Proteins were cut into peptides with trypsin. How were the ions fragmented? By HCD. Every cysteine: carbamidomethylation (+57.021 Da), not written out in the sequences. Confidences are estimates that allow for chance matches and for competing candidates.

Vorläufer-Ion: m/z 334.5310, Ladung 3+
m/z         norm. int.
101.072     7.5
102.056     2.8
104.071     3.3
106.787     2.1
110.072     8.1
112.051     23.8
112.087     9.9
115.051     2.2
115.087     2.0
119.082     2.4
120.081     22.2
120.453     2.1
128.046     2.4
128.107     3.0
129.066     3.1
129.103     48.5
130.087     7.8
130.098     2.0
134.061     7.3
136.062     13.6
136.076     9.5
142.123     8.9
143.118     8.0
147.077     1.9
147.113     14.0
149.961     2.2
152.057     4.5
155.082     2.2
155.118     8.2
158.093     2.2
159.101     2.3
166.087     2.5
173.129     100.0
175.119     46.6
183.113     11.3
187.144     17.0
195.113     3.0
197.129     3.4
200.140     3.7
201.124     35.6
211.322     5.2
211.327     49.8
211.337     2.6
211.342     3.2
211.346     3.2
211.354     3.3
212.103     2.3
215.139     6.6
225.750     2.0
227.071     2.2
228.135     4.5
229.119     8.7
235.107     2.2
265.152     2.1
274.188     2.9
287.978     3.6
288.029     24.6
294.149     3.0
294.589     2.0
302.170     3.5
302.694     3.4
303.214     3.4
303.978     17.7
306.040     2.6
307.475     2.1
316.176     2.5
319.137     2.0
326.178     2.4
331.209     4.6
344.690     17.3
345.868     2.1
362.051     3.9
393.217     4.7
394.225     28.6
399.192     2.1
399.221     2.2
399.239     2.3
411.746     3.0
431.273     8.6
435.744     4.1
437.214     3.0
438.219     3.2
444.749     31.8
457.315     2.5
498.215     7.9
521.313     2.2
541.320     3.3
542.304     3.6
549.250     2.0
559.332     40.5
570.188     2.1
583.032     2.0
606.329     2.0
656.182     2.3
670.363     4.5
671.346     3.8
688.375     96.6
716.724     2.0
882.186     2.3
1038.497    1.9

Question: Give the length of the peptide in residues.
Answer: 8 residues long.

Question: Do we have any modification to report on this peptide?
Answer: No, there is none to report.

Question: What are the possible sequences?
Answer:
* ITVEQQKR, probability 99%

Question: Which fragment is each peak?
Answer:
688.375  y5
175.119  y1
559.332  y4
444.749  y7²⁺
394.225  y6²⁺
344.690  y5²⁺
187.144  a2
112.087  immonium R-NH3
431.273  y3
101.072  immonium Q
215.139  b2
670.363  y5-H2O
435.744  y7-H2O²⁺
671.346  y5-NH3
542.304  y4-NH3
197.129  b2-H2O
303.214  y2
541.320  y4-H2O
102.056  immonium E
158.093  y1-NH3

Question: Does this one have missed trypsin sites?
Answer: Uncut after K7; total 1.

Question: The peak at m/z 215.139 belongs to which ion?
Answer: At m/z 215.139 the ion is b2, which denotes the first 2 residues (IT), charge 1+.

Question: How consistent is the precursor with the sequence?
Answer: The m/z calculates to 334.5295, so the error is +4.6 ppm.

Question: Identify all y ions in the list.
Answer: y1, y2, y3, y4, y5, y6 and y7.